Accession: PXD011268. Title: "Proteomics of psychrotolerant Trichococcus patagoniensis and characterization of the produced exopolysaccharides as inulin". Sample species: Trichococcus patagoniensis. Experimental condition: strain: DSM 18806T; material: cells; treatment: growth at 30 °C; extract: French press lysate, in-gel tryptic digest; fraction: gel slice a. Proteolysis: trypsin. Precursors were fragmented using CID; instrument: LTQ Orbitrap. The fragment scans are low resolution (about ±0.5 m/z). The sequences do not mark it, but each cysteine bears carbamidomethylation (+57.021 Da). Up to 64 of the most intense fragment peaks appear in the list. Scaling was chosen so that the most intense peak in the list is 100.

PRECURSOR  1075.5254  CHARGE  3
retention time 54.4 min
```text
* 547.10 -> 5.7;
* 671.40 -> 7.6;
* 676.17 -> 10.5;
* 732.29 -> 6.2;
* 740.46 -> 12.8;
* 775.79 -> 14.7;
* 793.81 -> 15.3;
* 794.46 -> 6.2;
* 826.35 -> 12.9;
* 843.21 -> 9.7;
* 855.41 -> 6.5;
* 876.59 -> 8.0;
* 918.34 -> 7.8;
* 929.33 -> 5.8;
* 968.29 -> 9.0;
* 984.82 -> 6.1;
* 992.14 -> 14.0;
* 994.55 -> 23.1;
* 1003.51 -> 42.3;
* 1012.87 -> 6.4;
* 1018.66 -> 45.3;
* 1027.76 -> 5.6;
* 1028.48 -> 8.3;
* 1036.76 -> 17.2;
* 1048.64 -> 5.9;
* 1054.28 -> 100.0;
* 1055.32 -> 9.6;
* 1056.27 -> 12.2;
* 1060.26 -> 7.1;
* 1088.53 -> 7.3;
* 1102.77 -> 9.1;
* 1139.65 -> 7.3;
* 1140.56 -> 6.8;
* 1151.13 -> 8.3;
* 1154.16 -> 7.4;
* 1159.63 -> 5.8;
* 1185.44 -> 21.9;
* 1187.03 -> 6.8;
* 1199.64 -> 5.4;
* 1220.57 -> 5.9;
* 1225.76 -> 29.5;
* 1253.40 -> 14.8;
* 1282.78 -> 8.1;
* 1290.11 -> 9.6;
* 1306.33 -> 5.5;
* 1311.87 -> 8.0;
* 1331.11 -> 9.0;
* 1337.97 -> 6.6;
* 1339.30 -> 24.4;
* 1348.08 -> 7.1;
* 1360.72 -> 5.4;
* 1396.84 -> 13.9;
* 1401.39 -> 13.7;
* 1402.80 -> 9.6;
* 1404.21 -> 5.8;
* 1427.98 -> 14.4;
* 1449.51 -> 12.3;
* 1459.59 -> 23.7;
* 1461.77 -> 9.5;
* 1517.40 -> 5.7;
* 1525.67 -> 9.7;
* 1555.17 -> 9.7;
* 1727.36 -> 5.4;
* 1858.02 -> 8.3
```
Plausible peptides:
* IGHDM[Oxidation]GIDM[Oxidation]VHELGIVANAMEAIIDDKER, probability 95%
Chemical formula: C135H222N38O47S3 | Theoretical neutral mass: 3223.5312 Da | Bonds covered: 12 of 28 | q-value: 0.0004 | Taxon: Trichococcus patagoniensis | Order not shown by the fragments: I1-G2, D4-I7, M9-E12, L13-I15, V16-N18, E21-I23, I24-D25, D26-E28
Explained peaks:
1018.66: y27^3+
1003.51: b19^2+
1225.76: b23^2+
1459.59: y26^2+
1185.44: y21^2+
826.35: b15^2+
740.46: b7
1525.67: b28^2+
968.29: b18^2+
1331.11: b25-17^2+ or b25-18^2+
1858.02: y17
1088.53: y9
855.41: b8
1220.57: b11-18
547.10: y4